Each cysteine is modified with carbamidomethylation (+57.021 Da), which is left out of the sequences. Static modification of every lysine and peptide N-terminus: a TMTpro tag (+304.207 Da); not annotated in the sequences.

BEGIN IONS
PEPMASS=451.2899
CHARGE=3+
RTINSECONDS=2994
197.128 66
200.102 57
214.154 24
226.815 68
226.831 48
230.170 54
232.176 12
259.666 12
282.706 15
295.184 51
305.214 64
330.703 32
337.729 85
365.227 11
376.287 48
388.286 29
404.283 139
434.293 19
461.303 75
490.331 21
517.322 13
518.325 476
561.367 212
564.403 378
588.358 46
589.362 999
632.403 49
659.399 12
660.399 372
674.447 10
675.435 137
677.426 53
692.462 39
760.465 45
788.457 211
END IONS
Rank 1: VGGAAQIK
Reliability: 0.99
Also possible: -
Formula: C48[13C]14H108N12[15N]4O16; Calculated monoisotopic mass: 1350.8480 Da; Matched intensity: 85%; Taxon: Bdellovibrio bacteriovorus
Fragment annotation: {"589.36": "b4", "518.33": "b3", "564.40": "y2", "660.40": "b5", "561.37": "a4", "788.46": "b6", "404.28": "b1", "675.44": "y3-NH3", "461.30": "b2", "305.21": "tag ion", "200.10": "int(AQ)", "632.40": "a5", "376.29": "a1", "760.47": "a6", "692.46": "y3", "490.33": "a3", "434.29": "y1-NH3", "282.71": "y2²⁺", "674.45": "y3-H2O"}

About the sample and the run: The sample is from Bdellovibrio bacteriovorus HD100. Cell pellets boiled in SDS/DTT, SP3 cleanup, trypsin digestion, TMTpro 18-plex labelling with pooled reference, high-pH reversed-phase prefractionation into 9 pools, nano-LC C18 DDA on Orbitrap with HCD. Experimental condition: strain: HD100 and K-12 MG1655; material: cell pellet; genotype: wild type; medium: Ca/HEPES buffer. Cleavage enzyme: trypsin. The instrument used was Orbitrap Fusion Lumos.